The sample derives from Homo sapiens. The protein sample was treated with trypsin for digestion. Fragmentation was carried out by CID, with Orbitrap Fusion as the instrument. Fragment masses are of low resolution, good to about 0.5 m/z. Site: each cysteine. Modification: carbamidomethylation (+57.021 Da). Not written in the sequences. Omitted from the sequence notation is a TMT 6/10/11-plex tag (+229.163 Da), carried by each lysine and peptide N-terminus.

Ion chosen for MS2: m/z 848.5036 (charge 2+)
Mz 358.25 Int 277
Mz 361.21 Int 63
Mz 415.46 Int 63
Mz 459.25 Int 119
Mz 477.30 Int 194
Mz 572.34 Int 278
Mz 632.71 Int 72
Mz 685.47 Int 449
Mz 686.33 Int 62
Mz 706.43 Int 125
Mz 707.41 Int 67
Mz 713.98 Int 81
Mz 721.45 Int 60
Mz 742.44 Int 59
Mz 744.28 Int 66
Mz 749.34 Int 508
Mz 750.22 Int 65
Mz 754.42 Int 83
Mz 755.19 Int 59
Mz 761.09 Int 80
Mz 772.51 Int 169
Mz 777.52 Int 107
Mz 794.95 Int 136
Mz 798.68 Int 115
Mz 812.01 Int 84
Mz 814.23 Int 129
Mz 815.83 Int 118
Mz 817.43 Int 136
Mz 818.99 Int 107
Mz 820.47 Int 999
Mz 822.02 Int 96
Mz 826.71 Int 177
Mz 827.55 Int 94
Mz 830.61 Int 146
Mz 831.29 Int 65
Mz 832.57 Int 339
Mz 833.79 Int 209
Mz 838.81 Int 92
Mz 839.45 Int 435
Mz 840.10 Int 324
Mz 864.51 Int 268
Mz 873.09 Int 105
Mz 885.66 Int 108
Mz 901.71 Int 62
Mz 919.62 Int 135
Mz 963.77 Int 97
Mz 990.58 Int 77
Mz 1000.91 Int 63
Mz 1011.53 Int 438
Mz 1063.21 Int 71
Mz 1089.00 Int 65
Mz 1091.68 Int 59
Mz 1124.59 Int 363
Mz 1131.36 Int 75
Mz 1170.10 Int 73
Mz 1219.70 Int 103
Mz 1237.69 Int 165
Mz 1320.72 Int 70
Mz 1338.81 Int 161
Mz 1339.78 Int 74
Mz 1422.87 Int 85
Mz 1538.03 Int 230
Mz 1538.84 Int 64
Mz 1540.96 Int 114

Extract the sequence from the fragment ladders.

The neutral mass is 1694.993 Da for the 2+ precursor at m/z 848.5036.

y fragments, read from the C-terminus, starting with one water and one proton (19.018):
y2 477.30: +458.28 = a gap that fits K(+229.16) + T (order open)
y4 706.43: +229.13 = a gap that fits D + N, or Q + T (order open)
y5 777.52: +71.09 = A
y6 864.51: +86.99 = S
y7 1011.53: +147.02 = F
y8 1124.59: +113.06 = L/I
y9 1237.69: +113.10 = L/I
y10 1338.81: +101.12 = T
Step from the final y ion to the whole peptide (MH+): 357.19 = Q with the terminal +229.16

Take a proton (1.007) as the start and read the b series from the N-terminus:
b1 358.25: +357.24 = Q with the terminal +229.16
b2 459.25: +101.00 = T
b3 572.34: +113.09 = L/I
b4 685.47: +113.13 = L/I
b5 832.57: +147.10 = F
b6 919.62: +87.05 = S
b7 990.58: +70.96 = A
b8 1091.68: +101.10 = T
b9 1219.70: +128.02 = Q
b10 1320.72: +101.02 = T
Difference between MH+ less water and the last b ion: 357.27 = K(+229.16)

Spectrum assigned to QTLLFSATQTK (calc. 1694.997 Da). The ladders do not distinguish L from I.

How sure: firm, 99%
Peaks accounted for: 358.25 is b1 | 459.25 is b2 | 477.30 is y2 | 572.34 is b3 | 685.47 is b4 | 686.33 is b4 13C | 706.43 is y4 | 707.41 is y4 13C | 777.52 is y5 | 832.57 is b5 | 839.45 is parent-H2O^2 | 864.51 is y6 | 919.62 is b6 | 990.58 is b7 | 1011.53 is y7 | 1091.68 is b8 | 1124.59 is y8 | 1219.70 is b9 | 1237.69 is y9 | 1320.72 is b10 | 1338.81 is y10 | 1339.78 is y10 13C